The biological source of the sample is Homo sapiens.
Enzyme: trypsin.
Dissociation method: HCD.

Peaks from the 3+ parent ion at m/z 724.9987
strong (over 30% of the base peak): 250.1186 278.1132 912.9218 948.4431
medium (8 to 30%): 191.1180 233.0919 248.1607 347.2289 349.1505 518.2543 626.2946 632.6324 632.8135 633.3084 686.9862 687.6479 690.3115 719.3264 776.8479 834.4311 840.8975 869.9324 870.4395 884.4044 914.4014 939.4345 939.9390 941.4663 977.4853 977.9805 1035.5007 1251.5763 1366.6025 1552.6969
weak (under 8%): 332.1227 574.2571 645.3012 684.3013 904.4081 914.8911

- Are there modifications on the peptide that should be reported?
  The answer is no.

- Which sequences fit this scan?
  NYAGSKWDSESNSERDVTK
Probability correct: 0.99

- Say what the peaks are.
  248.16 is y2, 250.12 is a2, 278.11 is b2, 332.12 is b3-NH3, 347.23 is y3, 349.15 is b3, 518.25 is y9++, 574.26 is y10-NH3++, 626.29 is y11++, 632.63 is y17+++, 686.99 is y18+++, 719.33 is precursor-NH3+++, 776.85 is y13++, 834.43 is y7, 840.90 is y14++, 884.40 is y15++, 912.92 is y16++, 939.43 is y17-H2O++, 939.94 is y17-NH3++, 948.44 is y17++, 1035.50 is y9, 1251.58 is y11, 1366.60 is y12, 1552.70 is y13